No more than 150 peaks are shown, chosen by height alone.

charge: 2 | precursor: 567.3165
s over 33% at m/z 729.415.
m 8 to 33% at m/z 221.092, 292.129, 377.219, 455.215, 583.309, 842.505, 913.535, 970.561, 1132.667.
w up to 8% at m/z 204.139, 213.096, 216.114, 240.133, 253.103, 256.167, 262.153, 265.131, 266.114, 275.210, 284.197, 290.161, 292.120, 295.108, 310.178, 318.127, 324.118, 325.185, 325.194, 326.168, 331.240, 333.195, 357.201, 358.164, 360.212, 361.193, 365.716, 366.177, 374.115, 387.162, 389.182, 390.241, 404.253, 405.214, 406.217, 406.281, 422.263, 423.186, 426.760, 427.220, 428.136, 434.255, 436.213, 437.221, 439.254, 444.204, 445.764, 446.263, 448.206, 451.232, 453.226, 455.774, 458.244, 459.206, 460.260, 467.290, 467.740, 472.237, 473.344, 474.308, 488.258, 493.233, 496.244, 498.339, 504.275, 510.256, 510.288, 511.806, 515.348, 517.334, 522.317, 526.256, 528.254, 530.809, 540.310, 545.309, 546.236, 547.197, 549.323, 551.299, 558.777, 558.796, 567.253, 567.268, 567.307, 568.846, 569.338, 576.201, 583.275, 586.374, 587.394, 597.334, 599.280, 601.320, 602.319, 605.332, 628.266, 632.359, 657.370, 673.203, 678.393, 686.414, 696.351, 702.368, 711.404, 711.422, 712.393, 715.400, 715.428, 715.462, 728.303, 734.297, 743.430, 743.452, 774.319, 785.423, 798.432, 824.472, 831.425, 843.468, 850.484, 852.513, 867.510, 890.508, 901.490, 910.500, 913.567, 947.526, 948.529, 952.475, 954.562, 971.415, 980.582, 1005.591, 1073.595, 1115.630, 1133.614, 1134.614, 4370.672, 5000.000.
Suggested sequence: YGAIPDLEKK - very strong
Mods: none; Chemical formula: C52H84N12O16; Mass error: +5.0 ppm; Bonds covered: 8 of 9; Residues the ladder does not order: none
Peak annotations:
y2+: 275.210
y3+: 404.253
y4+: 517.334
y5+: 632.359
y6+: 729.415
y7+: 842.505
y8+: 913.535
y9+: 970.561
b2+: 221.092
b3+: 292.129
b4+: 405.214
y6-H2O+: 711.404
y6-NH3+: 712.393
b6-H2O+: 599.280
a4+: 377.219
p-NH3++: 558.796
p+: 1133.614
int. DLE: 358.164
int. IPDL: 439.254
int. PDLE: 455.215
int. PDLEK: 583.309
p+ iso1: 1134.614

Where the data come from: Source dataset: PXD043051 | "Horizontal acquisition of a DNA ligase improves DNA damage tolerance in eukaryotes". Sample species: Adineta vaga. Conditions of this sample: material: whole animal soluble protein extract. Protein cleavage by trypsin. MS instrument: timsTOF Pro.